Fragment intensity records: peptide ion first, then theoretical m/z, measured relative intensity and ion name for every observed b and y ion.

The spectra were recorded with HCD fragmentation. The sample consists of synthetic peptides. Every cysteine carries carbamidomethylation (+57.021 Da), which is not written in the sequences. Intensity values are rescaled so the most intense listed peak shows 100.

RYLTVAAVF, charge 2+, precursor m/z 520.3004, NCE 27
166.086  28.0 (y1) | 265.155  12.0 (y2) | 352.708  21.0 (b6++) |
388.227  16.0 (b7++) | 534.303  1.0 (b4) | 633.372  10.0 (b5) |
704.409  26.0 (b6) | 775.446  100.0 (b7) | 874.515  36.0 (b8)

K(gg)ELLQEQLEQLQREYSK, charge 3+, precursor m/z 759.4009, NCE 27
147.113  6.0 (y1) | 234.145  11.0 (y2) | 372.188  25.0 (b2) |
397.208  7.0 (y3) | 405.709  1.0 (y6++) | 485.272  21.0 (b3) |
492.261  3.0 (b7++) | 526.280  6.0 (y8++) | 548.803  2.0 (b8++) |
590.801  4.0 (y9++) | 598.356  12.0 (b4) | 613.325  2.0 (b9++) |
647.344  5.0 (y10++) | 677.354  1.0 (b10++) | 682.352  4.0 (y5) |
711.373  8.0 (y11++) | 726.414  7.0 (b5) | 775.894  19.0 (y12++) |
810.410  6.0 (y6) | 839.923  38.0 (y13++) | 855.457  4.0 (b6) |
875.976  2.0 (b13++) | 896.465  58.0 (y14++) | 923.495  6.0 (y7) |
940.497  6.0 (b14++) | 953.007  100.0 (y15++) | 983.516  5.0 (b7) |
1017.529  28.0 (y16++) | 1022.029  5.0 (b15++) | 1051.553  7.0 (y8) |
1065.545  4.0 (b16++) | 1096.600  2.0 (b8) | 1180.596  5.0 (y9) |
1225.642  1.0 (b9) | 1293.680  3.0 (y10) | 1421.738  1.0 (y11)

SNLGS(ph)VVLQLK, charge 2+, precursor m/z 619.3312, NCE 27
147.113  23.0 (y1) | 202.082  100.0 (b2) | 260.197  24.0 (y2) |
315.166  20.0 (b3) | 372.188  4.0 (b4) | 388.255  20.0 (y3) |
501.340  40.0 (y4) | 518.794  24.0 (y9++) | 600.408  38.0 (y5) |
699.476  10.0 (y6) | 866.475  13.0 (y7) | 923.496  47.0 (y8) |
1036.580  18.0 (y9)

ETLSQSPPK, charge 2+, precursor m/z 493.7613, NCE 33
147.113  7.0 (y1) | 231.098  9.0 (b2) | 244.166  26.0 (y2) |
322.174  2.0 (y6++) | 341.218  100.0 (y3) | 378.716  3.0 (y7++) |
428.250  47.0 (y4) | 556.309  15.0 (y5) | 643.341  89.0 (y6) |
756.425  37.0 (y7) | 857.473  4.0 (y8)

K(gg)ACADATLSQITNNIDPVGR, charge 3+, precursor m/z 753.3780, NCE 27
175.119  6.0 (y1) | 232.140  20.0 (y2) | 314.182  10.0 (b2) |
416.685  7.0 (b7++) | 428.262  77.0 (y4) | 473.227  13.0 (b8++) |
474.213  6.0 (b3) | 493.257  7.0 (y9++) | 516.743  14.0 (b9++) |
543.289  60.0 (y5) | 545.250  6.0 (b4) | 549.799  5.0 (y10++) |
580.772  14.0 (b10++) | 637.314  8.0 (b11++) | 656.373  28.0 (y6) |
660.277  8.0 (b5) | 687.838  12.0 (b12++) | 731.314  17.0 (b6) |
770.416  25.0 (y7) | 801.881  11.0 (b14++) | 832.362  29.0 (b7) |
858.423  9.0 (b15++) | 884.458  45.0 (y8) | 915.936  4.0 (b16++) |
945.446  34.0 (b8) | 964.463  3.0 (b17++) | 985.506  100.0 (y9) |
1013.997  3.0 (b18++) | 1032.478  16.0 (b9) | 1098.590  32.0 (y10) |
1160.536  28.0 (b10) | 1226.649  5.0 (y11) | 1273.620  11.0 (b11) |
1313.681  9.0 (y12)